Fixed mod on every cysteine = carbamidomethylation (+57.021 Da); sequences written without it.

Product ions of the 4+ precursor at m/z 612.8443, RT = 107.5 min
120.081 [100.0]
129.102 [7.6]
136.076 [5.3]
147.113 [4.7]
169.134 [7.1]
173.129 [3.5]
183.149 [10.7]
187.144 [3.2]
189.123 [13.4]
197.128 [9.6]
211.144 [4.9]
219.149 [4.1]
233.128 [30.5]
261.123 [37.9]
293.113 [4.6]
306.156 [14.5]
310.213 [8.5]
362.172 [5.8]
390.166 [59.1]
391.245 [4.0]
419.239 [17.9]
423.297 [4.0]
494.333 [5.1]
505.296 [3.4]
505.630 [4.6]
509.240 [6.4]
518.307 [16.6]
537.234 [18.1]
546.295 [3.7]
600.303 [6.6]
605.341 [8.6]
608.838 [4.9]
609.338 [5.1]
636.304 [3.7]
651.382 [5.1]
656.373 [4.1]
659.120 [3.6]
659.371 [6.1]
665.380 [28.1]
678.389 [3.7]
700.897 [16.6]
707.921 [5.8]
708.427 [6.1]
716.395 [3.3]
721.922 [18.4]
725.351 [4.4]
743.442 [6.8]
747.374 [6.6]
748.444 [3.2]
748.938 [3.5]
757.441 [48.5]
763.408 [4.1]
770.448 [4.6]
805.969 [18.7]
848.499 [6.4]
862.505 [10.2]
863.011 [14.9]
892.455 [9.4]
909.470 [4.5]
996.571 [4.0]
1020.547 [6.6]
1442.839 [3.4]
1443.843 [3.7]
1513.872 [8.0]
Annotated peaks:
  189.123 y2 +VA
  725.351 y6
  306.156 b3 +PAH
  419.239 b4 +I
  518.307 b5 +V
  605.341 b6 +S
  763.408 b8 +GT
  892.455 b9 +E
  1020.547 b10 +K
  608.838 b12++ +PV
  665.380 b13++ +L
  1442.839 b14 +L
  721.922 b14++
  1513.872 b15 +A
  757.441 b15++
  505.296 b15+++
  805.969 b16++ +P
  862.505 b17++ +I
  770.448 y14-NH3++
  656.373 b13-H2O++
  391.245 a4
  169.134 int(PV-CO)
  183.149 int(PI-CO)
  197.128 int(PV)
  211.144 int(PI)
  233.128 int(PY-CO)
  261.123 int(PY)
  293.113 int(YE)
  310.213 int(PVL)
  390.166 int(PYE)
  423.297 int(PVLL)
  494.333 int(PVLLA)
  537.234 int(PYEF)
  600.303 int(PIPYE)
  636.304 int(PYEFV)
  747.374 int(PIPYEF)
  120.081 F immonium
  136.076 Y immonium
  505.630 b15+++ 13C
  609.338 b12++ 13C
  863.011 b17++ 13C
  1443.843 b14 13C
First choice: PAHIVSGTEKPVLLAPIPYEFVA
Confidence: high
Modified residues: none
Theoretical neutral mass: 2447.3464 Da
Bond coverage: 14 of 22
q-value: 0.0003
Protein match: Large ribosomal subunit protein eL21 (LOC113508567, A0A7E5X4C0)
Position in protein: 137-159
Protein's organism: Trichoplusia ni
Stretches of unproven order: P1-H3, G7-T8, P11-V12, P18-F21, V22-A23

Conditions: The origin of the sample is Trichoplusia ni. Recorded for this sample: strain: High Five cells; material: purified recombinant human UBR4/KCMF1/CALM1 complex with copurified insect proteins; extract: HisTrap affinity and size-exclusion purification. Digestion: trypsin. Instrument used: Orbitrap Exploris 480. Fragmentation used: HCD.